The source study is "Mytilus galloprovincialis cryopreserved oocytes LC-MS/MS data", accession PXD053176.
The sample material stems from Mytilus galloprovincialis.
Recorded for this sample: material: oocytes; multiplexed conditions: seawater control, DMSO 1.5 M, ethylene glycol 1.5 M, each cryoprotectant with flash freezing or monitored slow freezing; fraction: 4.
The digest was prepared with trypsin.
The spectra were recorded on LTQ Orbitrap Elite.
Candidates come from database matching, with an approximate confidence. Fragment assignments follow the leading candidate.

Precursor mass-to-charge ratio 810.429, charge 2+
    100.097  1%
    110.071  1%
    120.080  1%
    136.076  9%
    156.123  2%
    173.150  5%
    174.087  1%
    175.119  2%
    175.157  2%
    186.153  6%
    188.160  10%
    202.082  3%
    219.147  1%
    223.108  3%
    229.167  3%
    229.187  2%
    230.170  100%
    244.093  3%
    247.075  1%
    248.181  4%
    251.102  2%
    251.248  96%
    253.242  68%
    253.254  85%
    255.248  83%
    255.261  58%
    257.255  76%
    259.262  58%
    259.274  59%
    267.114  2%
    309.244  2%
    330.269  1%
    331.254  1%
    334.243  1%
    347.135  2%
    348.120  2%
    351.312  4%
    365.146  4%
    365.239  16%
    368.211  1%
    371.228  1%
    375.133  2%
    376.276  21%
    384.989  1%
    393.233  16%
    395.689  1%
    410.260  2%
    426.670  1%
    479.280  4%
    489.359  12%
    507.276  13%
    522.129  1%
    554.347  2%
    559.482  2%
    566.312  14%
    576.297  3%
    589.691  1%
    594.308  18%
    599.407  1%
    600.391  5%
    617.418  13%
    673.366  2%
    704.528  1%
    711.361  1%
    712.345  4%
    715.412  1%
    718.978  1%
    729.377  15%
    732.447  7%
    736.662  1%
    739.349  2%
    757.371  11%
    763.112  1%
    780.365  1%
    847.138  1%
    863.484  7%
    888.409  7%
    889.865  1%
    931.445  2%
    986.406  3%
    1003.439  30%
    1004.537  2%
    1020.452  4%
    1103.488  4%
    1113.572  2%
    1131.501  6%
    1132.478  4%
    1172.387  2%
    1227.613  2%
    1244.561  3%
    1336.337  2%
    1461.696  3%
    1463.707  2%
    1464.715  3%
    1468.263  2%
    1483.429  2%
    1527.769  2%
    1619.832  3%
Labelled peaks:
376.276 y1 +K[+229.1629]
489.359 y2 +L
617.418 y3 +Q
732.447 y4 +D
863.484 y5 +M
1113.572 y7 +SY
1227.613 y8 +N
393.233 b1 +[+229.1629]-Y
507.276 b2 +N
594.308 b3 +S
757.371 b4 +Y
888.409 b5 +M
1003.439 b6 +D
1131.501 b7 +Q
599.407 y3-18
600.391 y3-17
715.412 y4-17
576.297 b3-18
986.406 b6-17
365.239 a1
479.280 a2
566.312 a3
729.377 a4
347.135 NSY-18 internal
365.146 NSY internal
375.133 MDQ internal
136.076 immonium Y
230.170 cleaved tag
Best hit: [+229.1629]-YNSYMDQLK[+229.1629]
Reliability: near certain, 99%
Modified residues: a TMT 6/10/11-plex tag on the N-terminus and a TMT 6/10/11-plex tag on K9 | Elemental formula: C67[13C]8H116N14[15N]2O21S | Calculated mass: 1618.8431 Da | Matched intensity: 32% | Cleavages seen: 8 of 8 | Measured neutral mass: 1618.843 Da | Residues whose order the peaks leave open: none